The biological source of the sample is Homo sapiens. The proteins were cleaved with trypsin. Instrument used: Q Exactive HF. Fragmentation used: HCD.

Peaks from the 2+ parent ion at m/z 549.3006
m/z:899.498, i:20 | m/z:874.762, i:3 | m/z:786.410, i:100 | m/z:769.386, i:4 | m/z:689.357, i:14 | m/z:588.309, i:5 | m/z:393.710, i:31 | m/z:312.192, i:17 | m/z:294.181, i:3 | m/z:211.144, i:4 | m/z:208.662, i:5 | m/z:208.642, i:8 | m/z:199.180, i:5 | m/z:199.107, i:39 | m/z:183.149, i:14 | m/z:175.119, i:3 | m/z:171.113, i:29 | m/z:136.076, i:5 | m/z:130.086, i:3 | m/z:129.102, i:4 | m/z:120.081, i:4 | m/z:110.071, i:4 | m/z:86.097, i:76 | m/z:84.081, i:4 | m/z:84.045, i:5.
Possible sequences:
1) TPLPTLNE[+57.0215]R | 70%
Identified fragments:
m/z:899.498, i:20, assignment:y7 | m/z:874.762, i:3, assignment:? | m/z:786.410, i:100, assignment:y6 | m/z:769.386, i:4, assignment:y6-NH3 | m/z:689.357, i:14, assignment:y5 | m/z:588.309, i:5, assignment:y4 | m/z:393.710, i:31, assignment:y6(2+) | m/z:312.192, i:17, assignment:b3 | m/z:294.181, i:3, assignment:b3-H2O | m/z:211.144, i:4, assignment:PL internal | m/z:208.662, i:5, assignment:? | m/z:208.642, i:8, assignment:? | m/z:199.180, i:5, assignment:? | m/z:199.107, i:39, assignment:b2 | m/z:183.149, i:14, assignment:PL-CO internal | m/z:175.119, i:3, assignment:y1 | m/z:171.113, i:29, assignment:a2 | m/z:136.076, i:5, assignment:? | m/z:130.086, i:3, assignment:? | m/z:129.102, i:4, assignment:? | m/z:120.081, i:4, assignment:? | m/z:110.071, i:4, assignment:? | m/z:86.097, i:76, assignment:immonium L/I | m/z:84.081, i:4, assignment:? | m/z:84.045, i:5, assignment:?.